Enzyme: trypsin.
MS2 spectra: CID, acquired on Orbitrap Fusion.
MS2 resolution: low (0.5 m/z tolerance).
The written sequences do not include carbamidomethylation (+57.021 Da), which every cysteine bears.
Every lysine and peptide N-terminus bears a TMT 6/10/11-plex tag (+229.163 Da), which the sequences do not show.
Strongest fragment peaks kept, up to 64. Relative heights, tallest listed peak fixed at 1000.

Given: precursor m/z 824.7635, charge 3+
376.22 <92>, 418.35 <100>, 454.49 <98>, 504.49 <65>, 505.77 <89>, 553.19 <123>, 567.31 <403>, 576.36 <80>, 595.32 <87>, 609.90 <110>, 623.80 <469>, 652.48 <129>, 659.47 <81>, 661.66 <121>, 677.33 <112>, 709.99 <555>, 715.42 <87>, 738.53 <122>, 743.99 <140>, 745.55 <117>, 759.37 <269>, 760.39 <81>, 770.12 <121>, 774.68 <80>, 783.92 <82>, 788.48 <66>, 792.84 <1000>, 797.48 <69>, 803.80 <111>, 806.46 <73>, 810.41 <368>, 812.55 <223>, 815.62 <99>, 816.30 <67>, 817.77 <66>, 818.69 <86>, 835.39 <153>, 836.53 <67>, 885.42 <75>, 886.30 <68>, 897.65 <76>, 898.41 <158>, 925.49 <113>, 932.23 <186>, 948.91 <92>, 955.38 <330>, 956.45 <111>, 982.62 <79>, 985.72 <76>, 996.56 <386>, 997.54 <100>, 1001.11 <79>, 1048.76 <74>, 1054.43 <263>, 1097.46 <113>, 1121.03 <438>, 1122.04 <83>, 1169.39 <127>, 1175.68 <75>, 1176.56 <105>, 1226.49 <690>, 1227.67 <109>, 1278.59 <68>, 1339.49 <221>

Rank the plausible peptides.
1. LVGPESIAHIGDVMFTGTADGR - 99%

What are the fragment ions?
b(9)^2+ (567.31), y(6) or y(11)-H2O^2+ (576.36), b(10)^2+ (623.80), b(11)^2+ (652.48), y(7) (677.33), b(12)^2+ (709.99), b(13)^2+ (759.37), y(15)^2+ (774.68), y(8)-H2O (806.46), b(6) (812.55), parent-H2O^3+ (818.69), b(15)^2+ (898.41), b(7) (925.49), b(16)^2+ (948.91), y(9) (955.38), y(9) 13C (956.45), b(8) (996.56), b(8) 13C (997.54), y(10) (1054.43), b(20)^2+ (1121.03), y(11) (1169.39), y(12) (1226.49), y(12) 13C (1227.67), y(13) (1339.49)